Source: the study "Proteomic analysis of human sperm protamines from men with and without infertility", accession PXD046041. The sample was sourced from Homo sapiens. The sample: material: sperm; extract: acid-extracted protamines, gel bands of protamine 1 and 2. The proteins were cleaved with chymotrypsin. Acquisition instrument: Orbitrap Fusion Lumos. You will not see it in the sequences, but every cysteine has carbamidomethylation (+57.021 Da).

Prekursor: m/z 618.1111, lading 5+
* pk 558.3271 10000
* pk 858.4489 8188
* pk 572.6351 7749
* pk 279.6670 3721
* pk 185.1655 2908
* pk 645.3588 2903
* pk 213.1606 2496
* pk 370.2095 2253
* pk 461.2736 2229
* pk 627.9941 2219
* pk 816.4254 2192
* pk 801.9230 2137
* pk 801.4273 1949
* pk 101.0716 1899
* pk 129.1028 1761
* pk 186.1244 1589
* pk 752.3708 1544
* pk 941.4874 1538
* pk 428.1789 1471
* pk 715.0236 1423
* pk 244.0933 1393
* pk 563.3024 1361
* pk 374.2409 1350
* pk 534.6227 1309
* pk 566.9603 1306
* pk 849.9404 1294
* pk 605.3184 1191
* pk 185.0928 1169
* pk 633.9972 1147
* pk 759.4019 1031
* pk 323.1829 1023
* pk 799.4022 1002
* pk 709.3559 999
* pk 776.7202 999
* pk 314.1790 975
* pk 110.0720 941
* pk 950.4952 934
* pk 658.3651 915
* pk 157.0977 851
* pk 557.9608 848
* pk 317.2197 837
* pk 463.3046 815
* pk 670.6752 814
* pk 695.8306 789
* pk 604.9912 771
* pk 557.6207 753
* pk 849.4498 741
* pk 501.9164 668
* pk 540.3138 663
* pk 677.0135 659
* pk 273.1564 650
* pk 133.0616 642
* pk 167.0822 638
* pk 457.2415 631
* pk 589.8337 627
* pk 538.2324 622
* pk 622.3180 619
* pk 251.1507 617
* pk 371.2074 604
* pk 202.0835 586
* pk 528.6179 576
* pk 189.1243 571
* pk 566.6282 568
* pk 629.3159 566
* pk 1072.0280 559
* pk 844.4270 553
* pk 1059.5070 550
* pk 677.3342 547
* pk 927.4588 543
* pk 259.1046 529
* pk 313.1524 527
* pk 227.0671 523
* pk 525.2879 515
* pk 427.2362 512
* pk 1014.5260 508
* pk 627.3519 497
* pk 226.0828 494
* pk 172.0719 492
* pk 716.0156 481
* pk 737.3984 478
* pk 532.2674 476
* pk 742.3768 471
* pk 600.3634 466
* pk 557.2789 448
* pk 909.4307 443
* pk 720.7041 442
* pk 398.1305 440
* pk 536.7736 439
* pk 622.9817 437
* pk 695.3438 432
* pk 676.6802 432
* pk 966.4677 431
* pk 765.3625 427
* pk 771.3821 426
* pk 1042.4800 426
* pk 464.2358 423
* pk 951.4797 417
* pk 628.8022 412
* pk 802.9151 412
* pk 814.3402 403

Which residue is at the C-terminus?
Leucine or isoleucine, i.e. L/I.

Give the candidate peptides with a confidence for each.
IVIHHKGGQAHHGTQNPSQDQGNSPSGKGL
Probability: 99%

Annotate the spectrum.
* 101.0716 = imm Q
* 110.0720 = imm H
* 157.0977 = int(PS-28)
* 167.0822 = int(PS-18)
* 172.0719 = int(GN)
* 185.0928 = int(PS)
* 185.1655 = a2
* 186.1244 = int(KG)
* 189.1243 = y2
* 202.0835 = int(NS)
* 213.1606 = b2
* 244.0933 = int(QD)
* 251.1507 = int(IH)
* 259.1046 = int(GNS)
* 273.1564 = int(SGK)
* 279.6670 = y6^2
* 313.1524 = int(PSQ)
* 314.1790 = y7-18^2
* 317.2197 = y3
* 323.1829 = y7^2
* 370.2095 = int(PSGK)
* 371.2074 = int(KGGQ)
* 374.2409 = y4
* 428.1789 = int(PSQD)
* 461.2736 = y5
* 463.3046 = b4
* 464.2358 = y10-17^2
* 534.6227 = b15^3
* 540.3138 = y6-18
* 558.3271 = y6
* 572.6351 = b16^3
* 589.8337 = b11^2
* 600.3634 = b5
* 604.9912 = b17^3
* 627.3519 = y7-18
* 628.8022 = y13-18^2
* 633.9972 = b18^3
* 645.3588 = y7
* 658.3651 = b12^2
* 676.6802 = b19^3
* 677.0135 = b19^3+i
* 715.0236 = b20^3
* 737.3984 = b14^2
* 742.3768 = y8-17
* 759.4019 = y8
* 776.7202 = b22^3
* 799.4022 = y9-17
* 801.4273 = b15^2
* 801.9230 = b15^2+i
* 816.4254 = y9
* 849.4498 = b16-18^2
* 849.9404 = b16-17^2
* 858.4489 = b16^2
* 927.4588 = y10-17
* 941.4874 = b18-18^2
* 950.4952 = b18^2
* 1014.5260 = b19^2
* 1042.4800 = y11-17
* 1059.5070 = y11
* 1072.0280 = b20^2

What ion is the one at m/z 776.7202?
m/z 776.7202 is identified as b22^3, representing the first 22 residues (IVIHHKGGQAHHGTQNPSQDQG), charge 3+.